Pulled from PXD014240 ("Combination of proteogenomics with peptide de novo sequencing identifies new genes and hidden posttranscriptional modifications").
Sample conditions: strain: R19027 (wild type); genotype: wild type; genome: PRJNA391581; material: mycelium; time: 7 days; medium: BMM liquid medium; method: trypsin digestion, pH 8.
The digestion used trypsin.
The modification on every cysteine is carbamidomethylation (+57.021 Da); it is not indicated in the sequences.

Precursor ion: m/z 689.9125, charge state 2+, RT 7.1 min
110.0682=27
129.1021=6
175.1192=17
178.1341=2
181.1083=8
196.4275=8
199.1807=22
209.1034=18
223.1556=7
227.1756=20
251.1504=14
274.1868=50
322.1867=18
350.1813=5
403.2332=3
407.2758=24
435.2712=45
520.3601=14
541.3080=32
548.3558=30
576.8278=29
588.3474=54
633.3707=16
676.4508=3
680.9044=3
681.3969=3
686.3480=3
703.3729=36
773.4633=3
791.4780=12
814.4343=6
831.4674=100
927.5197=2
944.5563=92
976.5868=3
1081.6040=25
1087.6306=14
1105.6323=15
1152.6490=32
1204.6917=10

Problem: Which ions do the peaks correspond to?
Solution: 175.1192 -> y1+ | 274.1868 -> y2+ | 403.2332 -> y3+ | 588.3474 -> y5+ | 703.3729 -> y6+ | 831.4674 -> y7+ | 944.5563 -> y8+ | 1081.6040 -> y9+ | 541.3080 -> y9++ | 1152.6490 -> y10+ | 576.8278 -> y10++ | 633.3707 -> y11++ | 227.1756 -> b2+ | 435.2712 -> b4+ | 548.3558 -> b5+ | 676.4508 -> b6+ | 791.4780 -> b7+ | 976.5868 -> b9+ | 1105.6323 -> b10+ | 686.3480 -> y6-NH3+ | 814.4343 -> y7-NH3+ | 927.5197 -> y8-NH3+ | 773.4633 -> b7-H2O+ | 1087.6306 -> b10-H2O+ | 199.1807 -> a2+ | 407.2758 -> a4+ | 520.3601 -> a5+ | 680.9044 -> parent-H2O++ | 681.3969 -> parent-NH3++ | 181.1083 -> internal AH-CO | 209.1034 -> internal AH | 223.1556 -> internal HL-CO | 251.1504 -> internal HL | 322.1867 -> internal LAH

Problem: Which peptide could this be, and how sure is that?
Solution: ILAHLKDGKEVR
Confidence: 99%
Could also be: none in contention

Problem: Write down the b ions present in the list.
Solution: b2, b4, b5, b6, b7, b9 and b10.

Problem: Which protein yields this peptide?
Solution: Obg-like ATPase 1 (SMACR_04940, A0A8S8ZFH1), residues 399 to 410.